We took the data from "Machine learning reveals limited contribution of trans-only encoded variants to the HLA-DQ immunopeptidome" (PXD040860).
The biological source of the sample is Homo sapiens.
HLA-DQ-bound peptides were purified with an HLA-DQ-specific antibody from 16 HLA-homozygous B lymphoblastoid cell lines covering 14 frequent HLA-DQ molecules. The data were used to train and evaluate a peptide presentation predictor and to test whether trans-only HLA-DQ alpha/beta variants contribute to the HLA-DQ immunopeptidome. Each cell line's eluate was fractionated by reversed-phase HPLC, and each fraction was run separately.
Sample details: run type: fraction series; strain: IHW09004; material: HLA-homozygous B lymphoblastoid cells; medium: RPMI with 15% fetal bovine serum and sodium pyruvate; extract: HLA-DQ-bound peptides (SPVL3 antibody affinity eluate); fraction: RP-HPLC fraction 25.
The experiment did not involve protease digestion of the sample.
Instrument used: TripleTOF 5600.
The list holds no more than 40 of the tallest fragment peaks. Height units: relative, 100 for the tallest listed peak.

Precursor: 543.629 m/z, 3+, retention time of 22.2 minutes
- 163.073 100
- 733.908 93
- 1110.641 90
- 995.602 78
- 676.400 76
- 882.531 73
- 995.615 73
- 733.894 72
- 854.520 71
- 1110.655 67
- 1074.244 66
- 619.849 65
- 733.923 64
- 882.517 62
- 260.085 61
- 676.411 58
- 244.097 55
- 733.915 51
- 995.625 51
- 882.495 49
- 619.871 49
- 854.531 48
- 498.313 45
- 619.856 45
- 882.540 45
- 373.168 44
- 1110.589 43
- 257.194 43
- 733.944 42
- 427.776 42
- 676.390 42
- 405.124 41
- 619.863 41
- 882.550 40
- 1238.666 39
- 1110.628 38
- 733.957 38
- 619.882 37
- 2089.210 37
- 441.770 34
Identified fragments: y2 at 163.073, b7 at 882.531, b7++ at 441.770, b8 at 995.615, b8++ at 498.313, b9 at 1110.641, b10++ at 619.856, b11++ at 676.400, b12++ at 733.908, y3-H2O at 260.085, y4-H2O at 373.168, a7 at 854.531
Matches:
1. GKLRQWLIDQIDSG | 90%
PTMs: none
Monoisotopic mass: 1627.8682 Da
Matched intensity: 36%
Bonds covered: 6 of 13
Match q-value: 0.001
Protein: Interferon regulatory factor 4 (IRF4, Q15306)
Location: 22-35